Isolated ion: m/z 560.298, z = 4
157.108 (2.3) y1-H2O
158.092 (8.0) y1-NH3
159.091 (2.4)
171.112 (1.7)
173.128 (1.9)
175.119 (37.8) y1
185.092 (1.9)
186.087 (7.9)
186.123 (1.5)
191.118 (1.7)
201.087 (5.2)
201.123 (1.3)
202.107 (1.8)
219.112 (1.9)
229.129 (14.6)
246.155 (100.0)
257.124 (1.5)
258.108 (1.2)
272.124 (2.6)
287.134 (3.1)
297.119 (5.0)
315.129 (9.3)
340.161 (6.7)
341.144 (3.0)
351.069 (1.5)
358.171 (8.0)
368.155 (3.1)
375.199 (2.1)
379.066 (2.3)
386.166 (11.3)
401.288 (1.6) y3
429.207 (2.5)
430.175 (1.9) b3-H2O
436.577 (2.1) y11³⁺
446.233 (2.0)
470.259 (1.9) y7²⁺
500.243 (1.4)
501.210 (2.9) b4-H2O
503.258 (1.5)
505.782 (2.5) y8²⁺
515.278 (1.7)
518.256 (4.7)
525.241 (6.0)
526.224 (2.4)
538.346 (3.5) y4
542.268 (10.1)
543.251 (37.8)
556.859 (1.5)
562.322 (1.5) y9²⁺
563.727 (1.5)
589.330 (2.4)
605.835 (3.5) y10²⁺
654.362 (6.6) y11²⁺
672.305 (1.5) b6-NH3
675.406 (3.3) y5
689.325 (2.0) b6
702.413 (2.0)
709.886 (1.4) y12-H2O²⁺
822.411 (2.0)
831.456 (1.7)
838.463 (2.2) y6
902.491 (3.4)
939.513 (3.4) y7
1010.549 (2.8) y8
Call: EM[Oxidation]K[Carbamyl]AIGIEPSLATYHHIIR
Estimated confidence: 0.70
Also possible: [Carbamyl]-EM[Oxidation]KAIGIEPSLATYHHIIR - 0.20
Neutral mass: 2237.163 Da

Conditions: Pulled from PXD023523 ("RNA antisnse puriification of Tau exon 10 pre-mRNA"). The sample material stems from Homo sapiens. Experimental condition: strain: SH-SY5Y; material: cells; genotype: stably expressing Tau minigene; treatment: Tau minigene pre-mRNA probe pull-down; extract: RNA antisense purification after UV crosslinking. Enzymatic digestion was performed using trypsin. Spectra were recorded on Q Exactive HF using HCD fragmentation.